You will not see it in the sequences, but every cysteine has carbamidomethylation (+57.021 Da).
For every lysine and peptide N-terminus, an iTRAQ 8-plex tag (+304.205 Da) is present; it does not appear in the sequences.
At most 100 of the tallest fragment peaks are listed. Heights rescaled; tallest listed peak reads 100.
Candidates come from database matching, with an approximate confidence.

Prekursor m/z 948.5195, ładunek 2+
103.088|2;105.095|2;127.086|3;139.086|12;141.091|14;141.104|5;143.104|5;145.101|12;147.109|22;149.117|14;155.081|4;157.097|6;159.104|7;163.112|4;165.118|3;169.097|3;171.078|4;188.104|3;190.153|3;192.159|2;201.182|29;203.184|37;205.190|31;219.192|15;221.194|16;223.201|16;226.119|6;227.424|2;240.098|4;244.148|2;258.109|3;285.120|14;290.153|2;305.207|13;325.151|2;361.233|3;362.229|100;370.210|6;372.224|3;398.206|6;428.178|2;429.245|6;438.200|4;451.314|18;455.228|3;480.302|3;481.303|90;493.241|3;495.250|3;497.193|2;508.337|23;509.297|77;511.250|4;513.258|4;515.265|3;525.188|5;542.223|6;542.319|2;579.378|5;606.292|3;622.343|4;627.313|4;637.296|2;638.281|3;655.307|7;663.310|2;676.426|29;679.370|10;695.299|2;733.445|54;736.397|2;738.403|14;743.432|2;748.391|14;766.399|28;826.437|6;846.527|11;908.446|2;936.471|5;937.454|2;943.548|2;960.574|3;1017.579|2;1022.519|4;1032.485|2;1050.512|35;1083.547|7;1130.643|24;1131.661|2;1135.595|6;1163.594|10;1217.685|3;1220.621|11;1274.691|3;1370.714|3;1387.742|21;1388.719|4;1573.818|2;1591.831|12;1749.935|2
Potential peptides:
1. GFP[Oxidation]GSP[Oxidation]GNIGPAGK, likely
Fragment matches:
b1+	362.229
a2+	481.303
b2+	509.297
y5+	733.445
b8+	1050.512
y4+	676.426
b5+	766.399
y9+	1130.643
y2+	508.337
y12+	1387.742
y1+	451.314
int. P[Oxidation]GN	285.120
a5+	738.403
b5-H2O+	748.391
b10+	1220.621
y6+	846.527
b4+	679.370
b9+	1163.594
a9+	1135.595
int. GPA	226.119
b7+	936.471
y3+	579.378
b12+	1388.719
b3+	622.343
a8+	1022.519
int. P[Oxidation]GS-H2O	240.098
int. P[Oxidation]G	171.078
int. GP	155.081
b12-H2O+	1370.714
int. P[Oxidation]GS	258.109
y10+	1217.685
y7+	960.574
int. GP-CO	127.086
y11+	1274.691
int. PA	169.097
int. P[Oxidation]GSP[Oxidation]G	428.178
b8-H2O+	1032.485
y7-NH3+	943.548

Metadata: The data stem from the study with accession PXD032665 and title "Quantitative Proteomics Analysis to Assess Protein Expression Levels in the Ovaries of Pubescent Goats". Species: Capra hircus. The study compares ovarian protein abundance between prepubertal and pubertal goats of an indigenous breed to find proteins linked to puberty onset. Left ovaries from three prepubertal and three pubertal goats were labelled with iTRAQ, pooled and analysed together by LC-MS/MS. Sample details: strain: Anhui white goat; material: ovary; itraq mix: prepubertal and pubertal ovaries. Digestion protease: trypsin. Instrument = Q Exactive HF.